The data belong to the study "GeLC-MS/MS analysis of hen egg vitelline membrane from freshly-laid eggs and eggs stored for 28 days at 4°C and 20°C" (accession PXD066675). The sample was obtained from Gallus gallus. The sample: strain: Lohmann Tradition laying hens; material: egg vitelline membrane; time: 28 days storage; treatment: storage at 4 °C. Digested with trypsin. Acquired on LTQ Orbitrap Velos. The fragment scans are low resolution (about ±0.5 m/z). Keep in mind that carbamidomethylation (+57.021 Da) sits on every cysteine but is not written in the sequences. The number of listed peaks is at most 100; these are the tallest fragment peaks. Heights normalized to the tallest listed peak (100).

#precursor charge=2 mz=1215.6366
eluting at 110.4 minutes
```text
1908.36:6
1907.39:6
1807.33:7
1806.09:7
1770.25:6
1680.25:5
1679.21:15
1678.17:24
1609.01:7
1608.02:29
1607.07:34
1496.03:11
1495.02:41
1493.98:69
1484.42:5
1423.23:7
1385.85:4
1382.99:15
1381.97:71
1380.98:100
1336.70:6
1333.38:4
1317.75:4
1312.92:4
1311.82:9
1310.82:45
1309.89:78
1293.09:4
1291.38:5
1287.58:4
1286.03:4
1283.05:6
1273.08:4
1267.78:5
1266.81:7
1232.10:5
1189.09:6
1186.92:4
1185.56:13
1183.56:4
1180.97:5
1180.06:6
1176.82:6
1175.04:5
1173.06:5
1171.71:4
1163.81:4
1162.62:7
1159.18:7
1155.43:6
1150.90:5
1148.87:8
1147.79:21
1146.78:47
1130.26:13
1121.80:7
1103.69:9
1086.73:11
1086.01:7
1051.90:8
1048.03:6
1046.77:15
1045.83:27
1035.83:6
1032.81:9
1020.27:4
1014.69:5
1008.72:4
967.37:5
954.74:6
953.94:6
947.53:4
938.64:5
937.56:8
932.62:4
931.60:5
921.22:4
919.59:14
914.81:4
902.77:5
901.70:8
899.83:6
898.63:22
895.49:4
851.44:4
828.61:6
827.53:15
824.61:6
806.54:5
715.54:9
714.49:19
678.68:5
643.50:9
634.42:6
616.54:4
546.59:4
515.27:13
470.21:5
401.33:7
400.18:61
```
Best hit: ATSTYTQALLAYTFALAKDPQR
Confidence in the match: near certain, 99%
Calculated monoisotopic mass: 2429.2591 Da
Explained intensity: 69%
Bond coverage: 15 of 21
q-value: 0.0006
Measured neutral mass: 2429.259 Da
Order not shown by the fragments: A1-T4, Y5-T6, P20-R22
Assigned peaks: 400.18 = y3, 401.33 = y3 iso1, 515.27 = y4, 643.50 = y5, 714.49 = y6, 715.54 = y6 iso1, 806.54 = b8-18, 824.61 = b8, 827.53 = y7, 828.61 = y7 iso1, 898.63 = y8, 919.59 = b9-18, 937.56 = b9, 938.64 = b9 iso1, 1032.81 = b10-18, 1035.83 = y18^2, 1045.83 = y9, 1046.77 = y9 iso1, 1103.69 = b11-18, 1121.80 = b11, 1146.78 = y10, 1147.79 = y10 iso1, 1266.81 = b12-18, 1309.89 = y11, 1310.82 = y11 iso1, 1380.98 = y12, 1381.97 = y12 iso1, 1385.85 = b13, 1493.98 = y13, 1495.02 = y13 iso1, 1607.07 = y14, 1608.02 = y14 iso1, 1678.17 = y15, 1679.21 = y15 iso1, 1806.09 = y16